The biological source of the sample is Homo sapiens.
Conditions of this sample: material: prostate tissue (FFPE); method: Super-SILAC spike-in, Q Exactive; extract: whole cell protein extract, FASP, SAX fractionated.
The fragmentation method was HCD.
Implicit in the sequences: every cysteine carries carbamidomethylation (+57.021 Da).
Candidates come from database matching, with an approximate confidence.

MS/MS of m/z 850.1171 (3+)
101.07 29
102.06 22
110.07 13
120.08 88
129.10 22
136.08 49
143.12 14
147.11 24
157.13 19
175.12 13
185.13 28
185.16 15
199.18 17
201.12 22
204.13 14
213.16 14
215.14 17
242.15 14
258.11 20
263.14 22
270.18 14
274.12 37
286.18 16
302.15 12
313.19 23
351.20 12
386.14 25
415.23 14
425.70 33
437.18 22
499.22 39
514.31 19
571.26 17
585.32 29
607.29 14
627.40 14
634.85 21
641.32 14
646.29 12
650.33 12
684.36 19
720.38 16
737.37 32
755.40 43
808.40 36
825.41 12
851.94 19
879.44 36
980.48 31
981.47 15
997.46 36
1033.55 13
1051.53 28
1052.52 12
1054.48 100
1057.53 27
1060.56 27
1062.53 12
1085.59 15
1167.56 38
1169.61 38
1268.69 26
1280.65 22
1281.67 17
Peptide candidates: {"ALQEELAPFGLVILGFPCNQFGK": "almost certain, 99%"}
Chemical formula: C119H182N28O32S; Matched intensity: 49%; Backbone bonds with an ion: 14 of 22
Marked peaks:
147.11	y1
204.13	y2
351.20	y3
425.70	y7^2
997.46	y8
1054.48	y9
1167.56	y10
1280.65	y11
185.13	b2
313.19	b3
571.26	b5
684.36	b6
755.40	b7
1169.61	b11
1268.69	b12
129.10	y1-18
157.13	a2
185.16	int(LV-28)
213.16	int(LV)
242.15	int(LQ)
258.11	int(QE)
270.18	int(GLV)
302.15	int(PFG)
415.23	int(PFGL)
101.07	imm(Q)
102.06	imm(E)
120.08	imm(F)